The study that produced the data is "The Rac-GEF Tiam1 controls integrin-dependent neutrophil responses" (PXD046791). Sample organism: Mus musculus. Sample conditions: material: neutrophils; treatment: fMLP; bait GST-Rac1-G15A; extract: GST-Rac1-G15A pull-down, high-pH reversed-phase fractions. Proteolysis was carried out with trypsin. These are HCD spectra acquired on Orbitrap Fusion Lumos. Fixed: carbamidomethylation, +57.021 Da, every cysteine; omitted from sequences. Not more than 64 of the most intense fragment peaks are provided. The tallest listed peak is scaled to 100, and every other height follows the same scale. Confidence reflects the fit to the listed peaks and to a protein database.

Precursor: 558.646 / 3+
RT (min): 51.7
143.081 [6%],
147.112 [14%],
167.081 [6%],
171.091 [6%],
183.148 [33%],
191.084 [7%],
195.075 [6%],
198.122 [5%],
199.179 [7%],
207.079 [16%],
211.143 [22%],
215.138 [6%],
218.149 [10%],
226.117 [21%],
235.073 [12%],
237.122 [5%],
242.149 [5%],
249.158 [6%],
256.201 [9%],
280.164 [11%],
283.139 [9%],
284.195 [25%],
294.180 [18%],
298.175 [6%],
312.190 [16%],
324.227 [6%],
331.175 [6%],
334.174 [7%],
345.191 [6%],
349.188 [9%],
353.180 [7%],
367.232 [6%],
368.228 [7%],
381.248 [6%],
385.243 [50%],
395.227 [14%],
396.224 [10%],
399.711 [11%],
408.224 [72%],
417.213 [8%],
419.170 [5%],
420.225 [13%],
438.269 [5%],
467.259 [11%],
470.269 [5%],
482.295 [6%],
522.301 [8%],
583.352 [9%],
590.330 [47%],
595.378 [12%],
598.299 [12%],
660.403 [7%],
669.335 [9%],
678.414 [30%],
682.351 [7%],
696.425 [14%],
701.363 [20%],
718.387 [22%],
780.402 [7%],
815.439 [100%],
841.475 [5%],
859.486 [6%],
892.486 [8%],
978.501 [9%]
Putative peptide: (+42.01)-KLTPITYPQGLAMAK
Reliability: likely
Not ruled out: K(+42.01)LTPITYPQGLAMAK [long shot]
Same sequence; the site is what is uncertain.
Peak assignments, assuming the first: 147.112 y1, 183.148 int. PI-CO, 198.122 int. PQ-CO, 211.143 int. PI, 215.138 int. LT, 218.149 y2, 226.117 int. PQ, 242.149 int. GLA, 256.201 a2, 283.139 int. PQG, 284.195 b2, 294.180 int. LTP-H2O, 312.190 int. LTP, 331.175 y3-H2O, 349.188 y3, 367.232 b3-H2O, 385.243 b3, 396.224 int. PQGL, 399.711 y8-NH3++, 408.224 y8++, 420.225 y4, 467.259 int. PQGLA, 482.295 b4, 590.330 y6, 595.378 b5, 598.299 int. PQGLAM, 678.414 b6-H2O, 696.425 b6, 701.363 y7-NH3, 718.387 y7, 815.439 y8, 841.475 b7-H2O, 859.486 b7, 978.501 y9